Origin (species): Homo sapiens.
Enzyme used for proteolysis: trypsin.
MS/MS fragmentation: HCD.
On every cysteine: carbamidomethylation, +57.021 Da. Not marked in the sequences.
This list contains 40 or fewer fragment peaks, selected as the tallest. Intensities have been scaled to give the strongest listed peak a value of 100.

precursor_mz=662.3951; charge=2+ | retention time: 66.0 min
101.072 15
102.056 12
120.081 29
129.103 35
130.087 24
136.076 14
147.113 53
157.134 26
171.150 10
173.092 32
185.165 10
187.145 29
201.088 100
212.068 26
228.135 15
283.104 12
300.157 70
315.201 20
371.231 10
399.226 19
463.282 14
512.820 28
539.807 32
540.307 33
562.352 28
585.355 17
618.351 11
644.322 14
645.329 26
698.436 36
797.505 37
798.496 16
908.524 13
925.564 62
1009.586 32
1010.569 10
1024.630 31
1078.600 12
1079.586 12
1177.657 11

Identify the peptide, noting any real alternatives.
1. AEVVQVIRNPAK | 0.99

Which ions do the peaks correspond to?
101.072	immonium Q
102.056	immonium E
129.103	y1-H2O
130.087	y1-NH3
147.113	y1
173.092	a2
201.088	b2
228.135	internal VQ
300.157	b3
315.201	y3
371.231	a4
399.226	b4
463.282	y8^2
512.820	y9^2
562.352	y10^2
585.355	y5
698.436	y6
797.505	y7
908.524	y8-NH3
925.564	y8
1009.586	b9
1024.630	y9
1177.657	b11